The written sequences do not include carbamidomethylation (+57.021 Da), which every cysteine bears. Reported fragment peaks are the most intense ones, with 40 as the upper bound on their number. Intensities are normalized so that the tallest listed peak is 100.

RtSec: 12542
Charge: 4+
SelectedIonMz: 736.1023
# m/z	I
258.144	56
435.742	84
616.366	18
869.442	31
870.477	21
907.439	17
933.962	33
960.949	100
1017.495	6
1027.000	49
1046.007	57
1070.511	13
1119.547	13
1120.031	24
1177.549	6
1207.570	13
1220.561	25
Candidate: SVALMSDFGIGANIDDKHYFGVNWER (strong)
Mods: none
Formula: C132H193N35O40S
Precursor mass error: -2.2 ppm
Backbone bonds with an ion: 10 of 25
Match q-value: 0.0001
From protein: Proline--tRNA ligase (proS, Q88NK2)
Residues: 350-375
Species: Pseudomonas putida
Peaks accounted for: 258.144: b3; 907.439: y7; 960.949: y16 2+; 1017.495: y17 2+; 1046.007: y18 2+; 1070.511: y8; 1119.547: y19 2+; 1120.031: b21 2+; 1207.570: y9; 1220.561: y21 2+

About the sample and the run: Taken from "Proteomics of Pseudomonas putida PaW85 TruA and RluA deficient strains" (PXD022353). Sample species: Pseudomonas putida KT2440. The digest was prepared with trypsin. Tandem mass spectra were obtained on LTQ Orbitrap XL.